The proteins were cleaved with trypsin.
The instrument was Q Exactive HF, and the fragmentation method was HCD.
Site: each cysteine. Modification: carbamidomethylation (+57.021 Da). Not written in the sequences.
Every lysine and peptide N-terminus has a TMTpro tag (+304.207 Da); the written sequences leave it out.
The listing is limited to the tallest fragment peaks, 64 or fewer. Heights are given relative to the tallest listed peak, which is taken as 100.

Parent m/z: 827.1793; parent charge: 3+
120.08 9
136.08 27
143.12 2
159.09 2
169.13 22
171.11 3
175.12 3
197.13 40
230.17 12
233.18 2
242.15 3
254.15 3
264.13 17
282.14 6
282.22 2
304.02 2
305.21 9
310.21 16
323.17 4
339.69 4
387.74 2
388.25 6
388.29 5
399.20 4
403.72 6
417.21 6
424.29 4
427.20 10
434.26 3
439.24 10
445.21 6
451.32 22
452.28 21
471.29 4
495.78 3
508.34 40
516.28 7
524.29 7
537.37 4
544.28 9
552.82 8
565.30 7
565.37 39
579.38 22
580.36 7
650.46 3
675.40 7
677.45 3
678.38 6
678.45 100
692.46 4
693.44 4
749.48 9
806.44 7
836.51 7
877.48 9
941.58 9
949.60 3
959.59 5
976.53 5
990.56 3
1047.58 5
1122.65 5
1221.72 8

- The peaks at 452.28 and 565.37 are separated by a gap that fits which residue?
  Between the peaks lies a gap of 113.09, matching leucine or isoleucine (L/I), for which the residue mass is 113.08.

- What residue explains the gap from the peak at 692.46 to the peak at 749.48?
  The distance between the peaks is 57.02, which fits the residue mass of glycine (G), 57.02.

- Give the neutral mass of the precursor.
  2478.516 Da, obtained as 3 × (m/z − 1.00728).

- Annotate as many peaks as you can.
  imm(F) = 120.08, imm(Y) = 136.08, int. GL-CO = 143.12, int. VP-CO = 169.13, int. GL = 171.11, int. VP = 197.13, int. GLA = 242.15, int. PPS-H2O = 264.13, int. PPS = 282.14, tag ion = 305.21, int. PVI = 310.21, a1 = 424.29, int. PPSY = 445.21, y1 = 451.32, b1 = 452.28, y2 = 508.34, a2 = 537.37, int. PPSYV = 544.28, b2 = 565.37, y3 = 579.38, a3 = 650.46, b3 = 678.45, y4 = 692.46, y5 = 749.48, y6 = 836.51, b6-H2O = 941.58, y7 = 949.60, b6 = 959.59, b7 = 1122.65, b8 = 1221.72

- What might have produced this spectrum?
  * FILPPSYVPVILSGLAGK, 99%

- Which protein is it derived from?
  UDP-glucuronosyltransferase 2B2 (Ugt2b, P08541), residues 188 to 205 (not unique: other genes encoding it, 2).